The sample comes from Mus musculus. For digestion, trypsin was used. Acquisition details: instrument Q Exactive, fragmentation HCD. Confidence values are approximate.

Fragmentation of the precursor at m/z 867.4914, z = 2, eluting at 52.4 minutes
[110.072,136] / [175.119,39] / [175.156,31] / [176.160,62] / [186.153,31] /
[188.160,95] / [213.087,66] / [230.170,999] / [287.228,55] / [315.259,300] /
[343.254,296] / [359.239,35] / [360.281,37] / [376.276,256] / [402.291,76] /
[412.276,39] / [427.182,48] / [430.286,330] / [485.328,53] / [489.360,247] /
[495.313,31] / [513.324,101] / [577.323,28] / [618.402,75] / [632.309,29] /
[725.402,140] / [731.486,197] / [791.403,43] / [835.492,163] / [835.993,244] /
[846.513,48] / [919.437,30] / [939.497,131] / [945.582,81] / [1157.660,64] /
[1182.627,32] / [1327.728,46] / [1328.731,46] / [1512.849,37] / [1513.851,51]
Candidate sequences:
1. [+229.1629]-ISM[+15.9949]PDVDLELK[+229.1629] (prob. 0.99)
Molecular formula: C71[13C]8H134N14[15N]2O24S
Monoisotopic mass: 1732.9687 Da
Mass error: -0.2 ppm
Intensity explained: 83%
Order not shown by the fragments: P4-D5
Assignments: {"376.28": "y1 +K[+229.1629]", "489.36": "y2 +L", "618.40": "y3 +E", "731.49": "y4 +L", "846.51": "y5 +D", "945.58": "y6 +V", "1157.66": "y8 +PD", "343.25": "b1 +[+229.1629]-I", "430.29": "b2 +S", "577.32": "b3 +M[+15.9949]", "1327.73": "y10-CH4SO", "412.28": "b2-H2O", "513.32": "b3-CH4SO", "725.40": "b5-CH4SO", "939.50": "b7-CH4SO", "315.26": "a1", "402.29": "a2", "835.49": "precursor-CH4SO^2", "213.09": "int(PD)", "427.18": "int(PDVD)", "230.17": "tag ion", "835.99": "precursor-CH4SO^2 M+1", "1328.73": "y10-CH4SO M+1"}